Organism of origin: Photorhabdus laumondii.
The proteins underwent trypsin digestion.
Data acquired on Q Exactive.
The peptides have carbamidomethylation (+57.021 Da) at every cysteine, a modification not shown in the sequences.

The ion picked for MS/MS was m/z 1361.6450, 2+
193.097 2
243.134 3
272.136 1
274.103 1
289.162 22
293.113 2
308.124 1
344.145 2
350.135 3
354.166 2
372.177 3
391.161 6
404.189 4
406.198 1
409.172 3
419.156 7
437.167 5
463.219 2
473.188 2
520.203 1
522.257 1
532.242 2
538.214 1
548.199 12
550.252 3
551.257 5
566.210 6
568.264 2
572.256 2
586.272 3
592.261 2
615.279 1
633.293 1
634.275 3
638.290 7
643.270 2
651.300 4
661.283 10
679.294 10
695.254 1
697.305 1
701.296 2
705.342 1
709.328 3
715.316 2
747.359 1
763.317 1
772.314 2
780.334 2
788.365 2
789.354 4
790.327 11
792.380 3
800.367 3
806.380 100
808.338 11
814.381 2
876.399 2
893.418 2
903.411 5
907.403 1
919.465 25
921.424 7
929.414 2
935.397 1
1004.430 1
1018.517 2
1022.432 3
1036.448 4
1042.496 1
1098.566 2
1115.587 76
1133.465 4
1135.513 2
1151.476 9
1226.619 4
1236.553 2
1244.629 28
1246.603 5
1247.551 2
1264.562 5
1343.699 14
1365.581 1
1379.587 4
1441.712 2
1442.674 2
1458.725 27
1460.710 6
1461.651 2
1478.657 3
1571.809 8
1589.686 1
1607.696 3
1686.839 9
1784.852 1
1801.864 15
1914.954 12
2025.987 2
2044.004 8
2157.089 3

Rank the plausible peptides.
  ESGYELELDDIDVEPVLPASFDNR (almost certain, 99%)

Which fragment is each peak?
mz,ion
243.134,int EL
272.136,y2-17
274.103,b3
289.162,y2
293.113,int YE
308.124,int SGY
344.145,int LDD
350.135,int GYE
354.166,int ELE-18
372.177,int ELE
404.189,y3
406.198,int YEL
409.172,a4
419.156,b4-18
437.167,b4
463.219,int GYEL
473.188,int ELDD
538.214,a5
548.199,b5-18
551.257,y4
566.210,b5
638.290,y5
651.300,a6
661.283,b6-18
679.294,b6
709.328,y6
780.334,a7
788.365,y7-18
789.354,y7-17
790.327,b7-18
806.380,y7
808.338,b7
893.418,a8
903.411,b8-18
919.465,y8
921.424,b8
1036.448,b9
1098.566,y10-17
1115.587,y10
1133.465,b10-18
1151.476,b10
1226.619,y11-18
1236.553,a11
1244.629,y11
1264.562,b11
1343.699,y12
1379.587,b12
1458.725,y13
1478.657,b13
1571.809,y14
1589.686,b14-18
1607.696,b14
1686.839,y15
1784.852,y16-17
1801.864,y16
1914.954,y17
2025.987,y18-18
2044.004,y18
2157.089,y19

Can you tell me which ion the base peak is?
Identity of m/z 806.380: y7 - the last 7 residues (PASFDNR), charge 1+.